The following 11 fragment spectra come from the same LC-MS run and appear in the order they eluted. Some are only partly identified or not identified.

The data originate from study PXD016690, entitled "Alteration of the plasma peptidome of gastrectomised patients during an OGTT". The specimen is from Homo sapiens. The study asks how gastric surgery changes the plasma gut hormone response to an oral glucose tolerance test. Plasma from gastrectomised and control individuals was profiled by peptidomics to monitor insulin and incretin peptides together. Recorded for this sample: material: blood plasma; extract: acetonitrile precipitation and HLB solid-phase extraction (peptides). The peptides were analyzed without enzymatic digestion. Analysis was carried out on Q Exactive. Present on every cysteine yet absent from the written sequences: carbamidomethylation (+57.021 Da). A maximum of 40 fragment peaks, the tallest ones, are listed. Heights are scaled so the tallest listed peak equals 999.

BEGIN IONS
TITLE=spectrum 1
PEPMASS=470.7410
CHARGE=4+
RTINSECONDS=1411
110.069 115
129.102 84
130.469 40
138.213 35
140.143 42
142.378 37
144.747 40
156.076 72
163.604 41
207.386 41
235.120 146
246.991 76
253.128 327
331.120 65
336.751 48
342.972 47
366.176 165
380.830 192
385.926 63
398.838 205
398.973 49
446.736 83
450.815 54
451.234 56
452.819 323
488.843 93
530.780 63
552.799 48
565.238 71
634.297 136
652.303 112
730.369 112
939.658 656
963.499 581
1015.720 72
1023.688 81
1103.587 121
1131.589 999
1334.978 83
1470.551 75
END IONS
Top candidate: VSSKPQAHGAPAPPSGSAPH
Match confidence: 90%
Ion assignments:
110.069  imm. H
156.076  y1
235.120  y2-H2O
253.128  y2
366.176  y8-H2O²⁺
446.736  b9²⁺
530.780  b11²⁺
634.297  y7-H2O
652.303  y7
963.499  b10
1103.587  a12
1131.589  b12

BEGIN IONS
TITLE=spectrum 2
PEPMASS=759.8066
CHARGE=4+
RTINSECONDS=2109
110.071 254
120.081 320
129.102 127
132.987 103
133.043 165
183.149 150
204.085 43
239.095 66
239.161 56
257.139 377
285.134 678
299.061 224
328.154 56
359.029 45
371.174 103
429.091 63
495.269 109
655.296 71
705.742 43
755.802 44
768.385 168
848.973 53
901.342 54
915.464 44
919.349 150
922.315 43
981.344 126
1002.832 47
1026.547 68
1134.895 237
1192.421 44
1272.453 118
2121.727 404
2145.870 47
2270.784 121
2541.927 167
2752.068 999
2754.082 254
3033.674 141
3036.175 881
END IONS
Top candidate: HFPICIFCCGCCHRSKCGMCCKT
Match confidence: 90%
Ion assignments:
110.071  imm. H
120.081  imm. F
133.043  imm. C(cam)
257.139  a2
285.134  b2
328.154  b5²⁺
371.174  internal PIC
495.269  b4
655.296  b5
768.385  b6
901.342  y14²⁺
915.464  b7
981.344  y15²⁺
1134.895  y17²⁺
2121.727  y16
2541.927  y19
2752.068  y21
3036.175  p

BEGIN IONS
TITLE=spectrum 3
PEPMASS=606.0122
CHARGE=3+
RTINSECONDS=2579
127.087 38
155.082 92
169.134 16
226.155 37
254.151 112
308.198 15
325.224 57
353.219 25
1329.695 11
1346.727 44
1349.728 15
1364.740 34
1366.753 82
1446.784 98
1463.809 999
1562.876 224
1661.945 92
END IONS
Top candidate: GPVVPPCPGRIRHFKV
Match confidence: 90%
Ion assignments:
127.087  a2
155.082  b2
226.155  a3
254.151  b3
325.224  a4
353.219  b4
1349.728  y11-NH3
1366.753  y11
1446.784  y12-NH3
1463.809  y12
1562.876  y13
1661.945  y14

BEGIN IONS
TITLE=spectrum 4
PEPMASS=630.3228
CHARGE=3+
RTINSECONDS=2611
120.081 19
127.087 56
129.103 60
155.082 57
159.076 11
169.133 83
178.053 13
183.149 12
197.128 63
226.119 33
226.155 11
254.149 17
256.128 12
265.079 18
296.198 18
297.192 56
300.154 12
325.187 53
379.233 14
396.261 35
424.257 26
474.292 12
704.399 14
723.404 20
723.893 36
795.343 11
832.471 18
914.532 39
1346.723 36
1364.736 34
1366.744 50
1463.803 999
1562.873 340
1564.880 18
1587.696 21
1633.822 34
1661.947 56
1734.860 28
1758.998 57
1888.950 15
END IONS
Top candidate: GPTGTGESKCPLMVKVLD
Match confidence: 90%
Ion assignments:
127.087  a2
155.082  b2
256.128  b3
474.292  y4
704.399  y6
914.532  y8
1633.822  y15
1734.860  y16
1888.950  p

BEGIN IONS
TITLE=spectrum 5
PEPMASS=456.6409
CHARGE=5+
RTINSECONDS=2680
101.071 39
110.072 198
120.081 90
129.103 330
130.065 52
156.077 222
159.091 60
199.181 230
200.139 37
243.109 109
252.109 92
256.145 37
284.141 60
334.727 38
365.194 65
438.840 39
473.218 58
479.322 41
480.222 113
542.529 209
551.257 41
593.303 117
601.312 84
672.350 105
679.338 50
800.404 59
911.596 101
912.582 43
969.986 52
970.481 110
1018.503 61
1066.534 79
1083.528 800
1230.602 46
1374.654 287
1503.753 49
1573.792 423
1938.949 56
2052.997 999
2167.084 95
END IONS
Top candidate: ILGGHLDAKGSFPWQAKMVSH
Match confidence: 98%
Ion assignments:
101.071  imm. Q
110.072  imm. H
120.081  imm. F
156.077  y1
159.091  imm. W
199.181  a2
200.139  internal AK
243.109  y2
252.109  internal GGH
256.145  internal PW-CO
284.141  internal PW
365.194  internal LGGH
473.218  y4
601.312  y5
672.350  y6
800.404  y7
969.986  y17²⁺
970.481  y17²⁺+i
1018.503  y19-NH3²⁺
1083.528  y9
1230.602  y10
1374.654  y12
1573.792  y14
1938.949  y17
2052.997  y19

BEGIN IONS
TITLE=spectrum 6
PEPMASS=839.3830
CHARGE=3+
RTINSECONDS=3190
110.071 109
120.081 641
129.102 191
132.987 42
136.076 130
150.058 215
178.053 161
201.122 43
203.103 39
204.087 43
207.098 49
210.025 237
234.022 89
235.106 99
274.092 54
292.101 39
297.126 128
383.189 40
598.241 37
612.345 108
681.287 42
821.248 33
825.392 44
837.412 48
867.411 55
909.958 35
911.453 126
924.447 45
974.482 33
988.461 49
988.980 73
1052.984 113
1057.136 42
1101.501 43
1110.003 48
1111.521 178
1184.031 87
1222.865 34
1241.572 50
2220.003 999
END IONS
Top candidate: LDRNLPSDSQDLGQHGLEEDFM
Match confidence: 90%
Ion assignments:
110.071  imm. H
120.081  imm. F
150.058  y1
201.122  a2
297.126  y2
612.345  b5
867.411  b16²⁺
911.453  b8
988.461  b18²⁺
1052.984  b19²⁺
1101.501  b20-H2O²⁺
1184.031  b21²⁺
1241.572  b11
2220.003  b20

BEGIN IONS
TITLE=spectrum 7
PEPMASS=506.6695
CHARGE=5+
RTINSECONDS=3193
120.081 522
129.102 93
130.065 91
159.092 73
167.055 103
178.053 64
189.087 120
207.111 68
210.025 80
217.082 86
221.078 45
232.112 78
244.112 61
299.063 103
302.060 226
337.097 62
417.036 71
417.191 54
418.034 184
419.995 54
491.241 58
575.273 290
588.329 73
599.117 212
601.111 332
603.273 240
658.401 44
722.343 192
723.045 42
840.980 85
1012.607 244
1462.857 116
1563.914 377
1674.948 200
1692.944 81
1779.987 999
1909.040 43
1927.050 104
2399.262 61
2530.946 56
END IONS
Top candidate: MREWFSETFQKVKEKLKIDS
Match confidence: 90%
Ion assignments:
120.081  imm. F
159.092  imm. W
189.087  internal SE-CO
217.082  internal SE
221.078  y2
417.191  b3
575.273  a4
603.273  b4
658.401  y11²⁺
1462.857  y12
1563.914  y13
1674.948  y14-H2O
1692.944  y14
1779.987  y15
1909.040  y16-H2O
1927.050  y16

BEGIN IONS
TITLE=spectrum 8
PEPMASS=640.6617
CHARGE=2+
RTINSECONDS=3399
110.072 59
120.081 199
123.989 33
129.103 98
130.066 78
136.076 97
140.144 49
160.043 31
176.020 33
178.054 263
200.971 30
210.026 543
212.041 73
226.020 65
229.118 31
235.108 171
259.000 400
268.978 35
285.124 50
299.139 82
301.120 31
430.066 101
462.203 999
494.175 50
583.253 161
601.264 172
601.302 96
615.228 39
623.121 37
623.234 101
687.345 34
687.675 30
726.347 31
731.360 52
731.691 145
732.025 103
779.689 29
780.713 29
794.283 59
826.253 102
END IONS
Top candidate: not identified

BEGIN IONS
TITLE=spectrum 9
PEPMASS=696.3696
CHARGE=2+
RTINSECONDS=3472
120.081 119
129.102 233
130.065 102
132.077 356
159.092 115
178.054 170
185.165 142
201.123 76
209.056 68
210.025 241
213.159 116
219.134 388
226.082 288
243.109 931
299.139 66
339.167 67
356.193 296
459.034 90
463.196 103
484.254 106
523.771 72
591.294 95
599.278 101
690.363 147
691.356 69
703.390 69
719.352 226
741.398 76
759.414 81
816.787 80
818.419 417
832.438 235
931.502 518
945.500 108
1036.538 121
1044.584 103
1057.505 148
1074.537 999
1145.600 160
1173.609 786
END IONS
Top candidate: NQIGAKFWEVIS
Match confidence: 99%
Ion assignments:
120.081  imm. F
159.092  imm. W
185.165  internal VI-CO
201.123  y2-H2O
213.159  internal VI
219.134  y2
226.082  b2-NH3
243.109  b2
339.167  b3-NH3
356.193  b3
463.196  internal FWE
484.254  b5
591.294  internal KFWE
741.398  b7-H2O
759.414  b7
945.500  b8
1036.538  y9
1057.505  b9-NH3
1074.537  b9
1173.609  b10

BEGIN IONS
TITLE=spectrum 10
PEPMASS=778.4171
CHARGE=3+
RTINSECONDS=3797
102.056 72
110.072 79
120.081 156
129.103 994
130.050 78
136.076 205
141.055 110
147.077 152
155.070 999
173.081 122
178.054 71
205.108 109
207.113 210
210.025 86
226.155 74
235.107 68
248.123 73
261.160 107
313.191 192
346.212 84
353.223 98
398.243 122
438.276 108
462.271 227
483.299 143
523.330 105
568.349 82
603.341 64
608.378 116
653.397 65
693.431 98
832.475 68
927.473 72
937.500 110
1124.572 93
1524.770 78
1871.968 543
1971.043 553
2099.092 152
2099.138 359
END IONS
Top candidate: SFKVSFLSALEEYTKKLNTQ
Match confidence: 90%
Ion assignments:
102.056  imm. E
120.081  imm. F
130.050  y1-NH3
136.076  imm. Y
147.077  y1
207.113  a2
235.107  b2
248.123  y2
462.271  b4
603.341  y5
832.475  y7
927.473  y16-H2O²⁺
1524.770  y13
1871.968  y16
1971.043  y17
2099.138  y18

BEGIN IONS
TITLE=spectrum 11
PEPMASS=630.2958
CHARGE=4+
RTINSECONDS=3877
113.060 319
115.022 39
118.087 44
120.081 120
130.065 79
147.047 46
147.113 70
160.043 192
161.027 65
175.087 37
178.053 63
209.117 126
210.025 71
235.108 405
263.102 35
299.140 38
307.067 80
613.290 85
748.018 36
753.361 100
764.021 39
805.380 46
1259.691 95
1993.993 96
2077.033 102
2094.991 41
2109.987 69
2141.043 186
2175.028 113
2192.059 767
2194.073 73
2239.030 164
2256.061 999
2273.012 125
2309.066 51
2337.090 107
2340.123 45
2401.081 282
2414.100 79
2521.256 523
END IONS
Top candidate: DFDM[Oxidation]LRCMLGRVYRPCWQV
Match confidence: 45%
Other contenders: DFDMLRCM[Oxidation]LGRVYRPCWQV, probability 40%
Ion assignments (best match):
118.087  y1
120.081  imm. F
235.108  a2
263.102  b2
1993.993  y15
2077.033  y16-CH4SO
2141.043  y16
2192.059  y17-CH4SO
2239.030  y17-NH3
2256.061  y17
2273.012  b17
2337.090  b18-CH4SO
2401.081  b18